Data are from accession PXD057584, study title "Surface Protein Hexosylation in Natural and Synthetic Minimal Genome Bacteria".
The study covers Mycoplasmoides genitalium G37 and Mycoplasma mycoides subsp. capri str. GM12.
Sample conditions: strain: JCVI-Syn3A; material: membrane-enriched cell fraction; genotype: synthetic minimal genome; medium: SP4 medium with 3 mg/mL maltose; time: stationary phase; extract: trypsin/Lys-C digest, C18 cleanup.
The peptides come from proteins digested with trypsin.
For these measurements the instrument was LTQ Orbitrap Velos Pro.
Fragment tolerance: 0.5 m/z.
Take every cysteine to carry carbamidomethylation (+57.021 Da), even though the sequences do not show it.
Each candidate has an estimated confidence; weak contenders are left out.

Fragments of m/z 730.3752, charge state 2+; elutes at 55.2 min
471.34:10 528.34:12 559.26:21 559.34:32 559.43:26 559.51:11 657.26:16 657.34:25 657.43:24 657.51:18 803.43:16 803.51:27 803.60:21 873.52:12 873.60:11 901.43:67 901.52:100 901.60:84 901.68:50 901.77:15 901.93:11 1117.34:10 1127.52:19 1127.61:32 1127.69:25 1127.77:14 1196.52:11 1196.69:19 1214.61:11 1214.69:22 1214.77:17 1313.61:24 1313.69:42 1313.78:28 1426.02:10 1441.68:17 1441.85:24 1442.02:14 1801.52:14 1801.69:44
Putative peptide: RLEEEPFPESVK (99%)
Modified residues: none; Mass error: +0.3 ppm; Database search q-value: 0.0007; Protein match: Lon protease (lon, Q6MTF4); Precursor neutral mass: 1458.736 Da
Ion assignments:
- y5, 559.34
- y7 +PF, 803.51
- b4, 528.34
- b5 +E, 657.34
- b7 +PF, 901.52
- b9 +PE, 1127.61
- b10 +S, 1214.69
- b11 +V, 1313.69
- b10-18, 1196.69
- a7, 873.52